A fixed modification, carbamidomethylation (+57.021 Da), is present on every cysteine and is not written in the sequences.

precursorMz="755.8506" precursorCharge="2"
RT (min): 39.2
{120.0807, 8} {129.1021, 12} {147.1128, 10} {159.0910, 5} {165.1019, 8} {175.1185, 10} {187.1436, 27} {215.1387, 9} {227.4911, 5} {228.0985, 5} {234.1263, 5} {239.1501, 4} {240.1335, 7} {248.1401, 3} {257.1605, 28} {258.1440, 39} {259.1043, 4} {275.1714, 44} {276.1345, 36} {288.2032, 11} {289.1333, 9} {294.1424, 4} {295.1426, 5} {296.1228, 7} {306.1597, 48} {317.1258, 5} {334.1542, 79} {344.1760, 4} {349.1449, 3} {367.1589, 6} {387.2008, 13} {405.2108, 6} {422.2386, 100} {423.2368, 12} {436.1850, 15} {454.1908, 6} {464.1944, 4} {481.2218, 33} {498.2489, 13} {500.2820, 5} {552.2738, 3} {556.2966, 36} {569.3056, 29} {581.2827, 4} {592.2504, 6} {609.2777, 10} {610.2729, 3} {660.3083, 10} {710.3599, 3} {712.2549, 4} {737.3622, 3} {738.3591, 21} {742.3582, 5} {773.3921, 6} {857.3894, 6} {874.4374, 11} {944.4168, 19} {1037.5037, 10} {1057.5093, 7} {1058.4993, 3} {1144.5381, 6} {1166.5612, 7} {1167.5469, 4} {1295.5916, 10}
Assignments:
175.12 y1 +R
556.30 y4 +PFH
742.36 y6 +AD
857.39 y7 +D
944.42 y8 +S
1057.51 y9 +L
1144.54 y10 +S
296.12 b3 +[Gln->pyro-Glu]-QPS
367.16 b4 +A
454.19 b5 +S
464.19 y8-NH3^2
349.14 b4-H2O
436.19 b5-H2O
120.08 immonium F
Rank 1: [Gln->pyro-Glu]-QPSASLSDADPFHR
Estimated probability: 99%
Other candidates: none
Elemental formula: C65H95N19O23; Theoretical neutral mass: 1509.6848 Da; Bond coverage: 8 of 13; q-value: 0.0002; Protein match: EMD protein (EMD, Q3SX08); Residues: 120-133; Taxon: Bos taurus; Residues the ladder does not order: Q1-S3, A9-D10, P11-H13

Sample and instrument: The biological source of the sample is Bos taurus. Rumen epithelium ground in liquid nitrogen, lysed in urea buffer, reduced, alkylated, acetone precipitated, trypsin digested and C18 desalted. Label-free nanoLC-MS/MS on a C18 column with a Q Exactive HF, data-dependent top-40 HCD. Recorded for this sample: strain: Holstein; material: rumen epithelium. The enzyme used for digestion was trypsin. Fragmentation was carried out by HCD, with Q Exactive HF as the instrument.